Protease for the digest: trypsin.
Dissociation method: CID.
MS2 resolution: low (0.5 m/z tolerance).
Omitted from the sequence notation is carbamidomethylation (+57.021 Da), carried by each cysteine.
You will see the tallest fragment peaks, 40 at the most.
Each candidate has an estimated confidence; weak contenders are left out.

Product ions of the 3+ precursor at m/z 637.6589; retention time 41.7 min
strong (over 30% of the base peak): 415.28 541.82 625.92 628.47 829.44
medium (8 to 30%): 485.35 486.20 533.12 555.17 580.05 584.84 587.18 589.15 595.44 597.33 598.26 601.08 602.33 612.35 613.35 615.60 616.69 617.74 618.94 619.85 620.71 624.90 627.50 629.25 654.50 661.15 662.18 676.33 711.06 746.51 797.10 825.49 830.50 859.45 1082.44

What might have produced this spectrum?
RPGDAAGGATDLPAGLATGSR
Confidence: 99%

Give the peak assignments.
541.82 is b12++ | 415.28 is y9++ | 829.44 is y9 or y19++ | 625.92 is b14++ | 1082.44 is b12 | 746.51 is b17++ | 711.06 is b16++ | 616.69 is b14-H2O++ | 661.15 is y7 | 580.05 is y12++ | 485.35 is b11++ | 797.10 is b18++ | 654.50 is b15++ | 587.18 is y6-NH3 | 825.49 is b19++ | 662.18 is y7 13C | 615.60 is y13++